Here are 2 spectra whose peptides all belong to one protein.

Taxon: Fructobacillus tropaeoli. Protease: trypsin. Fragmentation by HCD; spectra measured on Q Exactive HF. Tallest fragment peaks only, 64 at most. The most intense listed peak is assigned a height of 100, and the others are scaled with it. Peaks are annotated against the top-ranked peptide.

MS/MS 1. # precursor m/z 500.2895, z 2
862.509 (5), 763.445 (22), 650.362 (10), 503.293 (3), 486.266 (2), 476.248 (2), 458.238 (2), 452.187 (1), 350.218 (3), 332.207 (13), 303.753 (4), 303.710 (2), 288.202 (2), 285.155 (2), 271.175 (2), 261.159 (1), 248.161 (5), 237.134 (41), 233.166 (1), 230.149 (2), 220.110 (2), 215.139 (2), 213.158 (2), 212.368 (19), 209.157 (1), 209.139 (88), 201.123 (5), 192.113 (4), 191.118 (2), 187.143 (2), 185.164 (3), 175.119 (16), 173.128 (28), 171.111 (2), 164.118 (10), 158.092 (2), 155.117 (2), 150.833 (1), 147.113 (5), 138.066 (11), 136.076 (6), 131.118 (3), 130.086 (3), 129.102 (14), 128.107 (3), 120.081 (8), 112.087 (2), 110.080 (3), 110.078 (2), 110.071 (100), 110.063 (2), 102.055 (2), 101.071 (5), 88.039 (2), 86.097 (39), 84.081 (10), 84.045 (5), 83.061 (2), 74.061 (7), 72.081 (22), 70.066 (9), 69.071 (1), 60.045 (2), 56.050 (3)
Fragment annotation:
ion	m/z
y1 +R	175.119
y2 +I	288.202
y4 +NT	503.293
y5 +F	650.362
y6 +I	763.445
y7 +V	862.509
b2 +HV	237.134
b3 +I	350.218
y1-NH3	158.092
y2-NH3	271.175
y4-NH3	486.266
b3-H2O	332.207
a2	209.139
internal-VI-CO	185.164
internal-TI-CO	187.143
internal-VI	213.158
internal-TI	215.139
internal-IF-CO	233.166
internal-IF	261.159
internal-IFNT	476.248
imm(V)	72.081
imm(T)	74.061
imm(L/I)	86.097
imm(H)	110.071
imm(R-NH3)	112.087
imm(F)	120.081
Peptide: HVIFNTIR (confidence 0.99)

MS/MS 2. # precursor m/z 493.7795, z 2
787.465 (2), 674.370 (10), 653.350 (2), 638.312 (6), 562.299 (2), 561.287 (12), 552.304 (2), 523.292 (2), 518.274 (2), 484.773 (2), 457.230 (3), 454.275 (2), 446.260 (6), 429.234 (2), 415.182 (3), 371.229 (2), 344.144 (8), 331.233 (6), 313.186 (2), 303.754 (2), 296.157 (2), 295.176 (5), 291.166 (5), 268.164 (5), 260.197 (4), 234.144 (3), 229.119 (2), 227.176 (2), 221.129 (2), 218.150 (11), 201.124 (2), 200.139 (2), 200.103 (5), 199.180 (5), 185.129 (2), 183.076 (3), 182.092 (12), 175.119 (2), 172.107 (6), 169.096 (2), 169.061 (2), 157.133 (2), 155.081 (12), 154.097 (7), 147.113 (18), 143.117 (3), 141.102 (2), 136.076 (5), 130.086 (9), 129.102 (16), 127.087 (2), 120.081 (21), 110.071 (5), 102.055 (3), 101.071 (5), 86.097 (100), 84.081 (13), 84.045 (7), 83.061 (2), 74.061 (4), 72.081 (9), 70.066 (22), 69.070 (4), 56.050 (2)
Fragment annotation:
ion	m/z
y1 +K	147.113
y2 +A	218.150
y3 +L	331.233
y4 +D	446.260
y5 +D	561.287
y6 +I	674.370
b2 +QA	200.103
b3 +I	313.186
y1-H2O	129.102
y1-NH3	130.086
y2-H2O	200.139
y2-NH3	201.124
y4-NH3	429.234
b2-H2O	182.092
b2-NH3	183.076
b3-H2O	295.176
b3-NH3	296.157
b5-H2O	523.292
b6-H2O	638.312
a1	101.071
a2	172.107
precursor-H2O++	484.773
internal-AI-CO	157.133
internal-AI	185.129
internal-II-CO	199.180
internal-II	227.176
internal-ID	229.119
internal-IDD	344.144
internal-DDLA	415.182
internal-IIDD	457.230
imm(Q-NH3)	84.045
imm(K-NH3)	84.081
imm(L/I)	86.097
Peptide: QAIIDDLAK (confidence 0.99)

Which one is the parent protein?
Ribonuclease J (rnj, A0ABM9MYS1).

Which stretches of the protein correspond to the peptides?
HVIFNTIR (511-518), QAIIDDLAK (533-541).

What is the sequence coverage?
Coverage by residue: 17 of 560 (3%).